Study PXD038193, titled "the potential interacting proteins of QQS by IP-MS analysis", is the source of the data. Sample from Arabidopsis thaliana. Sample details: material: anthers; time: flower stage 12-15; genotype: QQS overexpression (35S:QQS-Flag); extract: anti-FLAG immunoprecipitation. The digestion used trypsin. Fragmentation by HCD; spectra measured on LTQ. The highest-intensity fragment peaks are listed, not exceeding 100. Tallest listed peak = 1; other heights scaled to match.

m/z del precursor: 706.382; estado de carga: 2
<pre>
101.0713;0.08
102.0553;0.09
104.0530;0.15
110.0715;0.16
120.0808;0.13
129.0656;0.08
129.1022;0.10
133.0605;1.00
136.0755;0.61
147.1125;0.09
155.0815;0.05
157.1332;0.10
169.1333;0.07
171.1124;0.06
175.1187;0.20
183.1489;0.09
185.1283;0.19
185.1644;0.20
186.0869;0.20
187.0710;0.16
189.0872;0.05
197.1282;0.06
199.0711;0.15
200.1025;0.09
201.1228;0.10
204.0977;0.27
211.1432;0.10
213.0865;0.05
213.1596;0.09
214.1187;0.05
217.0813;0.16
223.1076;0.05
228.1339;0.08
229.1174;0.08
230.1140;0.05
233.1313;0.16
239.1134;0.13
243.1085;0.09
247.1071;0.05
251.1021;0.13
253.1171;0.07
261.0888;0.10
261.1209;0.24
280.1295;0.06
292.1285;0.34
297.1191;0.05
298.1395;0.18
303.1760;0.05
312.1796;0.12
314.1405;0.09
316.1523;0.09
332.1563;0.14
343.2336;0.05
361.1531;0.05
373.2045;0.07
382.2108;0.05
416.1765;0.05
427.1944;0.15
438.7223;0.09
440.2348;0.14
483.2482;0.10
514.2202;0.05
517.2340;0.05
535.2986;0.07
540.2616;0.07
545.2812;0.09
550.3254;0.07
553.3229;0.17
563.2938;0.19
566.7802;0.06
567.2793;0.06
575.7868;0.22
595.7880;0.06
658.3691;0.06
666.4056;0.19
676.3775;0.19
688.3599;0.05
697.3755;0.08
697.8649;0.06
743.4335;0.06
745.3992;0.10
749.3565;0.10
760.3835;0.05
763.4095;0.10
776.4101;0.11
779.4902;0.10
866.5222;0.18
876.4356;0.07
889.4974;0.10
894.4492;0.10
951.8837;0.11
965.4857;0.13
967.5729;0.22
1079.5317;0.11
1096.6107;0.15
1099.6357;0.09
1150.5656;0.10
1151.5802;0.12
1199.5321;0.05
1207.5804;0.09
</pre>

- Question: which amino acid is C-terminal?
  R, arginine.

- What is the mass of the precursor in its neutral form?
  The expression (m/z − 1.00728) × 2 evaluates to 1410.749 Da.

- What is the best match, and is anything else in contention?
  * ESVETSLLLQHR	0.99

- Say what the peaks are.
  101.0713 is immonium Q, 102.0553 is a1, 110.0715 is immonium H, 175.1187 is y1, 189.0872 is a2, 199.0711 is b2-18, 217.0813 is b2, 298.1395 is b3-18, 312.1796 is y2, 316.1523 is b3, 440.2348 is y3, 553.3229 is y4, 666.4056 is y5, 697.3755 is parent-18^2, 697.8649 is parent-17^2, 779.4902 is y6, 866.5222 is y7, 967.5729 is y8, 1096.6107 is y9

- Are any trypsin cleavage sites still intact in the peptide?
  Zero.

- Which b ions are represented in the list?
  b2 and b3.

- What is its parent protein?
  Diphosphomevalonate decarboxylase MVD1, peroxisomal (MVD1, O23722), residues 222 to 233; number of other genes with the same peptide: 6.